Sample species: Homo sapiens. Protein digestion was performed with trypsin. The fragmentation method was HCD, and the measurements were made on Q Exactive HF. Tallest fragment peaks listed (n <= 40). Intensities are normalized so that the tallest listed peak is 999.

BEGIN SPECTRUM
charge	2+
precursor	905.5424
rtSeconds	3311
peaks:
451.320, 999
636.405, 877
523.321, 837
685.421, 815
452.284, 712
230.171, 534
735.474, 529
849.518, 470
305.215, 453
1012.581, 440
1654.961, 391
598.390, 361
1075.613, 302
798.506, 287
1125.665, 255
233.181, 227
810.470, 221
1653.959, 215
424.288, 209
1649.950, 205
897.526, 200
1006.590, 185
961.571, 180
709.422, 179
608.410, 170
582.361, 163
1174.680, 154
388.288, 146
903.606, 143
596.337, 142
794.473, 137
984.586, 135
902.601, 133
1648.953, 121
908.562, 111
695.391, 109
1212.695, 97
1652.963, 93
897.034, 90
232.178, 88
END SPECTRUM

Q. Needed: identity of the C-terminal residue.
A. The residue is lysine (K).

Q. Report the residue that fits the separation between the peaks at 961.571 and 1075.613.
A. Gap 114.042: asparagine (N), residue mass 114.043.

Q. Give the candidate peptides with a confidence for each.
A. [TMTpro]-FALVNYISFK[TMTpro] (confident)

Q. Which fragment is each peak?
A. 305.22 -> cleaved tag | 424.29 -> a(1) | 451.32 -> y(1) | 452.28 -> b(1) | 523.32 -> b(2) | 598.39 -> y(2) | 608.41 -> a(3) | 636.41 -> b(3) | 685.42 -> y(3) | 735.47 -> b(4) | 798.51 -> y(4) | 849.52 -> b(5) | 897.03 -> prec-NH3++ | 961.57 -> y(5) | 984.59 -> a(6) | 1012.58 -> b(6) | 1075.61 -> y(6) | 1125.67 -> b(7) | 1174.68 -> y(7) | 1212.70 -> b(8)

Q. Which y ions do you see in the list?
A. y1, y2, y3, y4, y5, y6 and y7.